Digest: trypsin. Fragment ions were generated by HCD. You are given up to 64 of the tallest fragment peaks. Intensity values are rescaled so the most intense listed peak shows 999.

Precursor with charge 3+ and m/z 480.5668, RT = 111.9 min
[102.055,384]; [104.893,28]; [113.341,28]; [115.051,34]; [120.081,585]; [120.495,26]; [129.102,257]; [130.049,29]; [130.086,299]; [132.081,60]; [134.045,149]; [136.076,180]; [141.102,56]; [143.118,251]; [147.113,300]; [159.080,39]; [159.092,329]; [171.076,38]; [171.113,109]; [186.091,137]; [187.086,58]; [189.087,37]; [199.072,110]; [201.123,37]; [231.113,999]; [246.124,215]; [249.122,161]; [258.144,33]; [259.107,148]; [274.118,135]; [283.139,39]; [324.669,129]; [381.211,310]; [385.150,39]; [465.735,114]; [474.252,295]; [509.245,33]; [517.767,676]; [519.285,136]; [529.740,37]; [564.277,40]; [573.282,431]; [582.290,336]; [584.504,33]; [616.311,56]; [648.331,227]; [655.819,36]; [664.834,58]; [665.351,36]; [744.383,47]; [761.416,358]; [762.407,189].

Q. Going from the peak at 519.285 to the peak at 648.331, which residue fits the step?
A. The gap is 129.046, which matches glutamate (E), residue mass 129.043.

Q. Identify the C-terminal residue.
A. Lysine, i.e. K.

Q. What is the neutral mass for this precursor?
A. 1438.679 Da = 3 × (m/z − 1.00728).

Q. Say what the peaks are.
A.
517.767: y8(2+)
120.081: F immonium
573.282: y9-H2O(2+)
102.055: a1
761.416: y6
582.290: y9(2+)
159.092: W immonium
381.211: y6(2+)
147.113: y1
130.086: y1-NH3
474.252: y7(2+)
129.102: y1-H2O
648.331: y5
246.124: internal SW-CO
249.122: a2
259.107: b2-H2O
519.285: y4
274.118: internal SW
324.669: y5(2+)
465.735: y7-NH3(2+)
744.383: y6-NH3
655.819: y10(2+)
258.144: y2-H2O

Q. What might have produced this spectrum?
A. EFESWLERSEK
P(correct): 0.99
Also possible: n/a

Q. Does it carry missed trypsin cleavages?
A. The enzyme failed to cut after R8, giving a count of 1.